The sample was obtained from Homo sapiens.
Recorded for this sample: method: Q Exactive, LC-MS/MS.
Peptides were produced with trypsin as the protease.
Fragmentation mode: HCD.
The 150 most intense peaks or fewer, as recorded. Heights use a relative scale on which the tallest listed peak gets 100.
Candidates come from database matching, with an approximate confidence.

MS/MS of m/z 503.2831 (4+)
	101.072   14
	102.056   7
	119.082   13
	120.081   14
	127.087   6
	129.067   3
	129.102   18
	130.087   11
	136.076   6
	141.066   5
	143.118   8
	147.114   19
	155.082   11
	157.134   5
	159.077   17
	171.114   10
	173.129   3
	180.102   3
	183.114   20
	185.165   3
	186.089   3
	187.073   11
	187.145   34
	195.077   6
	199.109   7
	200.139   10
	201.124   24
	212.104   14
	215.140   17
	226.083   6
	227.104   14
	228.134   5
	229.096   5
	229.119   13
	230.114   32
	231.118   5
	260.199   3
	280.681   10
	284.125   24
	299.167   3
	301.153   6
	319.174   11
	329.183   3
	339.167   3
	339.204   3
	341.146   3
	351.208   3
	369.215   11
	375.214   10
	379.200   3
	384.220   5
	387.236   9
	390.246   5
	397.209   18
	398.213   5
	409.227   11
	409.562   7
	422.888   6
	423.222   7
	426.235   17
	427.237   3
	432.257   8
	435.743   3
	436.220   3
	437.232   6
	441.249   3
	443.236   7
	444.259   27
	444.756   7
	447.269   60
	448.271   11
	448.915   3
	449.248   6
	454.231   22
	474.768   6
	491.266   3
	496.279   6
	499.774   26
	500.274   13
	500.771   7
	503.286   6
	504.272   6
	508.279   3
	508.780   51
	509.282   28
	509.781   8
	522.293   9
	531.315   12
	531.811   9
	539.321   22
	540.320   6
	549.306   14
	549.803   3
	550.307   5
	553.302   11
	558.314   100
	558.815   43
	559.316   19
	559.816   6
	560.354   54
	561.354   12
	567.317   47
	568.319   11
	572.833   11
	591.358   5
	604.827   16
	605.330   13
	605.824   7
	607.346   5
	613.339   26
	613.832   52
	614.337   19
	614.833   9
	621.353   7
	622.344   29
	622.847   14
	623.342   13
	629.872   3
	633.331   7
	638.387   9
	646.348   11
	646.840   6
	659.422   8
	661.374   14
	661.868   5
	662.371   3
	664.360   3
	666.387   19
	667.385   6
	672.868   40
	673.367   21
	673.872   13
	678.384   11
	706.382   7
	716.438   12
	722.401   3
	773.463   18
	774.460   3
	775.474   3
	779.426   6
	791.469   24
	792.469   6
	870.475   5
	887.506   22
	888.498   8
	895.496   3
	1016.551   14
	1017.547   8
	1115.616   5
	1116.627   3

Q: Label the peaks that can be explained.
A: y1+ +K (147.114), y3+ +SR (390.246), y4+ +G (447.269), y5+ +L (560.354), y5++ (280.681), y6+ +V (659.422), y7+ +G (716.438), y8+ +G (773.463), y8++ (387.236), y9+ +N (887.506), y9++ (444.259), y10+ +E (1016.551), y10++ (508.780), y11+ +V (1115.616), y11++ (558.314), y12++ +Q (622.344), y13++ +T (672.868), y13+++ (448.915), y14++ +V (722.401), b2+ +IG (171.114), b4+ +PE (397.209), b5+ +G (454.231), b6+ +L (567.317), b7+ +V (666.387), b9+ +TQ (895.496), y1-H2O+ (129.102), y1-NH3+ (130.087), y9-NH3+ (870.475), y9-NH3++ (435.743), y10-H2O++ (499.774), y12-H2O++ (613.339), y12-NH3++ (613.832), y13-NH3++ (664.360), b4-H2O+ (379.200), b5-H2O+ (436.220), b6-H2O+ (549.306), a2+ (143.118), a4+ (369.215), a5+ (426.235), a6+ (539.321), a7+ (638.387), internal GP-CO (127.087), internal GP (155.082), internal EG-CO (159.077), internal VT-CO (173.129), internal VT-H2O (183.114), internal EG (187.073), internal PE-CO (199.109), internal QV-CO (200.139), internal VT (201.124), internal TQ-H2O (212.104), internal PE (227.104), internal QV (228.134), internal NGG (229.096), internal VE (229.119), internal TQ (230.114), internal GPE (284.125), internal VTQ (329.183), internal GPEG (341.146), internal PEGLV (496.279), imm. Q (101.072), imm. E (102.056), internal TQ M+1 (231.118), b4+ M+1 (398.213), a5+ M+1 (427.237), y9++ M+1 (444.756), y4+ M+1 (448.271), y10-H2O++ M+1 (500.274), y10-H2O++ M+2 (500.771), y10++ M+1 (509.282), y10++ M+2 (509.781), a6+ M+1 (540.320), b6-H2O+ M+1 (550.307), y11++ M+1 (558.815), y11++ M+2 (559.316), y11++ M+3 (559.816), y5+ M+1 (561.354), b6+ M+1 (568.319), y12-NH3++ M+1 (614.337), y12-NH3++ M+2 (614.833), y12++ M+1 (622.847), b7+ M+1 (667.385), y13++ M+1 (673.367), y13++ M+2 (673.872), y8+ M+1 (774.460), y10+ M+1 (1017.547), y11+ M+1 (1116.627)

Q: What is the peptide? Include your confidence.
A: IGPEGLVTQVENGGVLGSRK
How sure: 99%

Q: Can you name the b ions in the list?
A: b2, b4, b5, b6, b7 and b9.

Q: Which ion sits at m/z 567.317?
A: m/z 567.317 is b6+: the first 6 residues (IGPEGL), charge 1+.